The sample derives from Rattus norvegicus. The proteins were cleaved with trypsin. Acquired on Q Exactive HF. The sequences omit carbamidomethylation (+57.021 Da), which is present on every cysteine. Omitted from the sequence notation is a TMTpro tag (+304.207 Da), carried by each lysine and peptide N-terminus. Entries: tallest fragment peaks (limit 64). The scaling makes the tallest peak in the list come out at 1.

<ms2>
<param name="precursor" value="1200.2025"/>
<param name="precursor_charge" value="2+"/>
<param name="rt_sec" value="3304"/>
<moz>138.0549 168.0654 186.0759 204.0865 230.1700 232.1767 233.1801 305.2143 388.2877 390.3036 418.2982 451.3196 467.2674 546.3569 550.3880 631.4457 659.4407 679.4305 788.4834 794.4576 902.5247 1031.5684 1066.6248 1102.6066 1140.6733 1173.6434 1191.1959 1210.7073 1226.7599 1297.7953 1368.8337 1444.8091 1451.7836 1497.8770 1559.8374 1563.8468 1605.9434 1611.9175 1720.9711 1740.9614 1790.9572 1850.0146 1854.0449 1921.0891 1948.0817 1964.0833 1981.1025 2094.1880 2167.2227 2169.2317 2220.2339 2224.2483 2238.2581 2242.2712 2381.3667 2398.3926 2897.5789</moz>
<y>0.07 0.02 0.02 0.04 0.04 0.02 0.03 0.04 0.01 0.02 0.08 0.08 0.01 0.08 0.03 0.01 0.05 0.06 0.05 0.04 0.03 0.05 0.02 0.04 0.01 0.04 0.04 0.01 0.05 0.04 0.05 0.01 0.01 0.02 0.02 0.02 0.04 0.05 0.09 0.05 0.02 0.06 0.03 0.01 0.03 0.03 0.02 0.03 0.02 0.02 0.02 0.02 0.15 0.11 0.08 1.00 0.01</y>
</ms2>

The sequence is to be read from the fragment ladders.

Precursor record: m/z 1200.2025 | charge 2+ | neutral mass 2398.390 Da.

Reading from the C-terminal end, the y series starts at water plus a proton (19.018):
y1 451.3196: +432.3018 = K(+304.21)
y2 550.3880: +99.0684 = V
y3 679.4305: +129.0425 = E
y4 794.4576: +115.0271 = D
y5 1226.7599: +432.3023 = K(+304.21)
y6 1297.7953: +71.0354 = A
y7 1368.8337: +71.0384 = A
y8 1497.8770: +129.0433 = E
y9 1611.9175: +114.0405 = N
y10 1740.9614: +129.0439 = E
y11 1854.0449: +113.0835 = L/I
From the last y ion up to MH+: 545.35 = possibly L/I + Q, after taking off the terminal +304.21 (order not shown)

The b ladder begins at 1.007 (a proton) and is read from the N-terminus:
b1 418.2982: +417.2909 = L/I with the terminal +304.21
b2 546.3569: +128.0587 = Q
b3 659.4407: +113.0838 = L/I
b4 788.4834: +129.0427 = E
b5 902.5247: +114.0413 = N
b6 1031.5684: +129.0437 = E
b7 1102.6066: +71.0382 = A
b8 1173.6434: +71.0368 = A
b9 1605.9434: +432.3000 = K(+304.21)
b10 1720.9711: +115.0277 = D
b11 1850.0146: +129.0435 = E
Beyond the last b ion, up to the whole peptide (MH+, less water): 531.37 = possibly K(+304.21) + V (order not shown)

Assigned peptide LQIENEAAKDEVK, theoretical mass 2398.389 Da. Caveat: nothing in these steps tells L from I.

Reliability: firm
Labelled peaks:
305.21 → intact tag
390.30 → a1
418.30 → b1
451.32 → y1
546.36 → b2
550.39 → y2
631.45 → a3
659.44 → b3
679.43 → y3
788.48 → b4
794.46 → y4
902.52 → b5
1031.57 → b6
1102.61 → b7
1173.64 → b8
1191.20 → p-H2O^2
1226.76 → y5
1297.80 → y6
1368.83 → y7
1497.88 → y8
1605.94 → b9
1611.92 → y9
1720.97 → b10
1740.96 → y10
1850.01 → b11
1854.04 → y11
1964.08 → y12-H2O